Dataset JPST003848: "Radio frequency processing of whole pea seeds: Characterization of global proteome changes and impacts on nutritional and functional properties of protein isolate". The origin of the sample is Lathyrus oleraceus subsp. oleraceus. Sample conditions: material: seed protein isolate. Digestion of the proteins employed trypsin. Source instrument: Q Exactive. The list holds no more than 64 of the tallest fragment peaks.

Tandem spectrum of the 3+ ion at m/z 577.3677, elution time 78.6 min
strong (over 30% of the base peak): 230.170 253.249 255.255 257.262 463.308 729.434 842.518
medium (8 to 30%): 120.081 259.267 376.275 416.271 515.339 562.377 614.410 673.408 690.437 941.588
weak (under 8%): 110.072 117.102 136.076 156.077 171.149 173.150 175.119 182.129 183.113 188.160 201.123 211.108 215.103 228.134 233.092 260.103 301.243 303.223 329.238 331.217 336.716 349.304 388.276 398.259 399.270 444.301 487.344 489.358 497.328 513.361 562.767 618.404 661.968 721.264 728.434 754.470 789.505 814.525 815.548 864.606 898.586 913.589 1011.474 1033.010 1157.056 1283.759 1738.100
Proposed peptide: [TMT6plex]-VSVVDLVVQVSK[TMT6plex] (99%)
Modifications: a TMT 6/10/11-plex tag on the N-terminus and a TMT 6/10/11-plex tag on K12
Calculated mass: 1729.0755 Da
Precursor mass error: +3.3 ppm
Observed mass: 1729.081 Da
Order taken from the database: none
Identified fragments:
- 729.434: b5
- 463.308: y2
- 842.518: b6
- 230.170: whole tag
- 562.377: y3
- 376.275: y1
- 515.339: b3
- 416.271: b2
- 941.588: b7
- 690.437: y4
- 673.408: y4-NH3
- 614.410: b4
- 329.238: b1
- 228.134: internal VQ
- 301.243: a1
- 789.505: y5
- 487.344: a3
- 497.328: b3-H2O
- 215.103: internal VD
- 814.525: a6
- 336.716: y4-H2O++
- 388.276: a2
- 913.589: a7
- 398.259: b2-H2O